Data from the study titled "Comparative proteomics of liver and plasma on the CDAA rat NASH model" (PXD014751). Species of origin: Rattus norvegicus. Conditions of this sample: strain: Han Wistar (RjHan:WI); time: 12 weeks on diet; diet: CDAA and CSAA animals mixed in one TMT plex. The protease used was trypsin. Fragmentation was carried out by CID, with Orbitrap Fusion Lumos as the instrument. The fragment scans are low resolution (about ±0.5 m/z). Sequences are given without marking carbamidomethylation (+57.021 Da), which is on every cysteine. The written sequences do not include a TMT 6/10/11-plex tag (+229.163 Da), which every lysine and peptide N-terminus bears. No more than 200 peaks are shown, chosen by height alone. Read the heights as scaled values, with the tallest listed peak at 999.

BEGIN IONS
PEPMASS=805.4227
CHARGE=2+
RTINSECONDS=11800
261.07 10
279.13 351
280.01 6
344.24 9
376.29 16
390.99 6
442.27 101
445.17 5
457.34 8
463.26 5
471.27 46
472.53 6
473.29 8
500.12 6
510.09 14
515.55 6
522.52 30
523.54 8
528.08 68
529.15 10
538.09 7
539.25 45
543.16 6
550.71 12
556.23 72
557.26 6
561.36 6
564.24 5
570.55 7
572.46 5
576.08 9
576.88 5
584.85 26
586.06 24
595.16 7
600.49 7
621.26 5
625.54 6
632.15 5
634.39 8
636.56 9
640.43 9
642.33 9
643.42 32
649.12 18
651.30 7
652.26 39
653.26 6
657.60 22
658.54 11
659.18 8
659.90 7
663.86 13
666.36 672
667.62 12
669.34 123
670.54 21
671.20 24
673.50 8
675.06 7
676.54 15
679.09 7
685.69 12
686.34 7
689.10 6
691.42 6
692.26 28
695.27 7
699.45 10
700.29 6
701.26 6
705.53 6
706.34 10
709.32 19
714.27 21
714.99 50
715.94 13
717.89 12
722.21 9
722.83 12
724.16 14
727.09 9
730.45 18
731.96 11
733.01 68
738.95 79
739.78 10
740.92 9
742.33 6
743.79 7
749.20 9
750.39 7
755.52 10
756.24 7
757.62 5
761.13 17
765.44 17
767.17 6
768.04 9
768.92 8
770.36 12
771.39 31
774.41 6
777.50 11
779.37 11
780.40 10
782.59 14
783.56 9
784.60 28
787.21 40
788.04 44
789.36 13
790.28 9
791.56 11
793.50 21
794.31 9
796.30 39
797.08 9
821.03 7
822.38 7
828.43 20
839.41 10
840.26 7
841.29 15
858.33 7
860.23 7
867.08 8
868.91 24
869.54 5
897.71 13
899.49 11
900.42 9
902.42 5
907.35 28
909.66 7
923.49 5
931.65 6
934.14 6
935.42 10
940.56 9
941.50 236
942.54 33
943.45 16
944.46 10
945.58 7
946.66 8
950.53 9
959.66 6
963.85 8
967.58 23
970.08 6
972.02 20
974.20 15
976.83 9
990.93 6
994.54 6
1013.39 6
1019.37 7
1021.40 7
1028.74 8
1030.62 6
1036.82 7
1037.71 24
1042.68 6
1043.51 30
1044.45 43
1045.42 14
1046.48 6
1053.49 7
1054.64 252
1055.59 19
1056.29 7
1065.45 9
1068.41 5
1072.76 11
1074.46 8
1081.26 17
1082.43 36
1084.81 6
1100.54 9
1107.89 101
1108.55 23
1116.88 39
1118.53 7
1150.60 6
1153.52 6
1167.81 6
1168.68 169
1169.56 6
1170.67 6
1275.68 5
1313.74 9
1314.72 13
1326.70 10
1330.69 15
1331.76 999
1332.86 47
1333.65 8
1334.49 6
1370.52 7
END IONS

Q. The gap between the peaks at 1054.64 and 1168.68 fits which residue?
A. Peak-to-peak difference 114.04; matches asparagine (N), residue mass 114.04.

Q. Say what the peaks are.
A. y2 at 279.13, y3 at 442.27, y4-NH3 at 539.25, y4 at 556.23, y4 iso1 at 557.26, b4 at 643.42, y5-NH3 at 652.26, y5-NH3 iso1 at 653.26, y5 at 669.34, y5 iso1 at 670.54, b5 at 771.39, b6 at 828.43, b7 at 941.50, b7 iso1 at 942.54, y8 at 967.58, b8-NH3 at 1037.71, b8 at 1054.64, b8 iso1 at 1055.59, y9 at 1082.43, b9 at 1168.68, b9 iso1 at 1169.56, b10 at 1331.76, b10 iso1 at 1332.86

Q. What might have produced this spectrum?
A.
1) NLADQGIINYPY (99%)

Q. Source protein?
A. von Willebrand factor A domain-containing protein 8 (Vwa8, A0A0G2K3W1), residues 963 to 974; the same sequence is also encoded elsewhere (other genes: 1).

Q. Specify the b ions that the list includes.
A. b4, b5, b6, b7, b8, b9 and b10.